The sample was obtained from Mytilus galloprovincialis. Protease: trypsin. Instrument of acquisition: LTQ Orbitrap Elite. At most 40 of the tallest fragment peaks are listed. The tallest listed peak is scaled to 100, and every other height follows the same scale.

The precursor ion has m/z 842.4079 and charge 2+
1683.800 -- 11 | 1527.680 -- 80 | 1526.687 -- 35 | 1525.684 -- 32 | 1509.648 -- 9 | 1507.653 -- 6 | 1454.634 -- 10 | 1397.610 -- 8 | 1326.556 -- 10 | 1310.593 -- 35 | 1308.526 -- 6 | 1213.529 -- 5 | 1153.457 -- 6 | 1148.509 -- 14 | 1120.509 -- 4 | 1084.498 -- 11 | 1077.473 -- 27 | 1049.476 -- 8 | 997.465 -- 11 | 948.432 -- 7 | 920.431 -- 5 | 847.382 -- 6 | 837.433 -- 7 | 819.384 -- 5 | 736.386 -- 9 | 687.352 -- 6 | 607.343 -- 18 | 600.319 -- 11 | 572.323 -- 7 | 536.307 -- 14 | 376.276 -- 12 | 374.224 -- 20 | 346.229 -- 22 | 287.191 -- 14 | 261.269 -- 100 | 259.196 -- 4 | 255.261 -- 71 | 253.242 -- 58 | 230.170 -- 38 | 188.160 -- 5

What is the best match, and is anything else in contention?
(+229.16)-GSPESC(+57.02)TEAC(+57.02)K(+229.16), probability 0.99

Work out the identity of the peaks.
376.28 = y1; 536.31 = y2; 607.34 = y3; 736.39 = y4; 837.43 = y5; 997.47 = y6; 1084.50 = y7; 1213.53 = y8; 1310.59 = y9; 287.19 = b1; 374.22 = b2; 600.32 = b4; 687.35 = b5; 847.38 = b6; 948.43 = b7; 1077.47 = b8; 1148.51 = b9; 259.20 = a1; 346.23 = a2; 572.32 = a4; 819.38 = a6; 920.43 = a7; 1049.48 = a8; 1120.51 = a9; 1683.80 = prec; 230.17 = whole tag